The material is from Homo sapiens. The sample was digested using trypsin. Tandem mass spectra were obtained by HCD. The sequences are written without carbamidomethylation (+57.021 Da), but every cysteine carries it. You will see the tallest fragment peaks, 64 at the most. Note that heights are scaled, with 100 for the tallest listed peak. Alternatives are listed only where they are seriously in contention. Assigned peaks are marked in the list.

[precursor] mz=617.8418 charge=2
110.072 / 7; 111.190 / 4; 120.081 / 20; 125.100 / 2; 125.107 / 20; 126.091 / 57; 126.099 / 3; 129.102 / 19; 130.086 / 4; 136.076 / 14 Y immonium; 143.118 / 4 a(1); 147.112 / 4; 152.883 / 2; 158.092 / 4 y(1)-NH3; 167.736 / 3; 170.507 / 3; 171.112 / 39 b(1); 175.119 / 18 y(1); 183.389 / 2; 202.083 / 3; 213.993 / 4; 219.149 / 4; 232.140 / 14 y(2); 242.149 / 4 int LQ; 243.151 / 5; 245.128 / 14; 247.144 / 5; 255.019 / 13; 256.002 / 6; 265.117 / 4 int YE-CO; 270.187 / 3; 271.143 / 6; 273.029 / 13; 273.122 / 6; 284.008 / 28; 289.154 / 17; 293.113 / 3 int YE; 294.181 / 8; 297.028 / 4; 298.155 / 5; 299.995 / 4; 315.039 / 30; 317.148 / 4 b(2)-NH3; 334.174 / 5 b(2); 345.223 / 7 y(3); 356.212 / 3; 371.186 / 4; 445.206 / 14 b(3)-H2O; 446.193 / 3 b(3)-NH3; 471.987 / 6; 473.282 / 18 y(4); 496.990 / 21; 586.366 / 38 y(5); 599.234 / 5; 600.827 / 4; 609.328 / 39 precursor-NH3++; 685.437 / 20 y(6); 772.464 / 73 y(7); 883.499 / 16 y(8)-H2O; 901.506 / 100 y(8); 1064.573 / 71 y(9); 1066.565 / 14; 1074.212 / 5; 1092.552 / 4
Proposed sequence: [Acetyl]-KYESVLQLGR
Assignment confidence: high, 99%
Explained intensity: 57%
From protein: Arfaptin-2 (ARFIP2, P53365)
Location: 139-148
Organism: Homo sapiens
Neutral mass: 1233.669 Da
Stretches of unproven order: none